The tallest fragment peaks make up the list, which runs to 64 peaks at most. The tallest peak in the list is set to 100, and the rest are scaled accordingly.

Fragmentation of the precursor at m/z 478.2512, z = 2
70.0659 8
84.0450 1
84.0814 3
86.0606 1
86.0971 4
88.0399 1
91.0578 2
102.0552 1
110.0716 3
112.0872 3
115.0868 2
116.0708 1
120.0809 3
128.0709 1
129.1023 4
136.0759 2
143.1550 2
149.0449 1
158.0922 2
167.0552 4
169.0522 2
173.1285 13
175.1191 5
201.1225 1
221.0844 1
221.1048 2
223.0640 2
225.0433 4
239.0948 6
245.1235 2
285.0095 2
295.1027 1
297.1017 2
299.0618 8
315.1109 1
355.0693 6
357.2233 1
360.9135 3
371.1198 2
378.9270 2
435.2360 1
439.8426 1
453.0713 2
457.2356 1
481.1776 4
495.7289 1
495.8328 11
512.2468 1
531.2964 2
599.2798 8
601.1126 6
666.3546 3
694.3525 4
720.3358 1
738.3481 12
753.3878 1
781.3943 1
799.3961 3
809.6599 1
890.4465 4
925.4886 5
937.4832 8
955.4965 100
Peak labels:
y_1: 175.1191
y_4: 512.2468
y_5: 599.2798
b_2: 201.1225
b_3: 357.2233
b_5: 531.2964
b_6: 694.3525
b_7: 781.3943
y_1-NH3: 158.0922
y_2-NH3: 245.1235
y_6-NH3: 738.3481
a_2: 173.1285
a_6: 666.3546
a_7: 753.3878
p: 955.4965
immonium L/I: 86.0971
immonium R-NH3: 112.0872
immonium Y: 136.0759
Leading candidate: SIRSSYSR, firm, 99%
Formula: C39H66N14O14
Theoretical neutral mass: 954.4883 Da
Mass error: -0.5 ppm
Intensity explained: 55%
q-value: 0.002
Protein: Keratin, type I cytoskeletal 9 (KRT9, P35527)
Order taken from the database: S1-I2

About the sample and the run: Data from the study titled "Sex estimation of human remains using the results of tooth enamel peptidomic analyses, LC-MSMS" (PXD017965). Sample from Homo sapiens. Experimental condition: material: tooth enamel (archaeological remains). These peptides were analyzed without prior protease digestion. Acquisition instrument: Q Exactive.